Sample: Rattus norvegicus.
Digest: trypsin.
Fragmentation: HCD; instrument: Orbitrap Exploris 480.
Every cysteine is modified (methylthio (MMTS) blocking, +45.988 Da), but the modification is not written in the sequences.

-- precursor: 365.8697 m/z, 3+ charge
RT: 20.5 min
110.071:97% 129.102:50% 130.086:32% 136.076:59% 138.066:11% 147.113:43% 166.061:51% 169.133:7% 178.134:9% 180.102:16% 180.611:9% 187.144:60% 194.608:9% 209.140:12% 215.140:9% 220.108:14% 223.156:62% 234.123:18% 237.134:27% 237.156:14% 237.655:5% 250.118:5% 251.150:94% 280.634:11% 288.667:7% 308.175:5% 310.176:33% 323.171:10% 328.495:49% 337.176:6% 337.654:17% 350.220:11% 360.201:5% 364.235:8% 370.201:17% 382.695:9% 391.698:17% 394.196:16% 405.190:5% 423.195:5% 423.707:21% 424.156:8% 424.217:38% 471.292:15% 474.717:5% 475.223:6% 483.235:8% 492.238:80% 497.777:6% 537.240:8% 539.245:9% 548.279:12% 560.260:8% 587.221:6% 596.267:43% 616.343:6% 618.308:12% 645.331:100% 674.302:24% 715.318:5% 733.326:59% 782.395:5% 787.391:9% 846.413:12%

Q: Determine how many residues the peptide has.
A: Length: 10 residues.

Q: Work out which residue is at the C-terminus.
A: Arginine (R)

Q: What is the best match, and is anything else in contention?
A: TLVHPSTGQR, near certain

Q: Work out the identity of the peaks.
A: imm H at 110.071, a2 at 187.144, b2 at 215.140, y6(2+) at 323.171, internal LVH at 350.220, y3 at 360.201, y7-H2O(2+) at 382.695, y7(2+) at 391.698, y9(2+) at 497.777, y5 at 548.279, y6 at 645.331, y7 at 782.395

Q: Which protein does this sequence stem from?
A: Epiplakin 1 (Eppk1, A0A8I6AHY5), residues 334 to 343.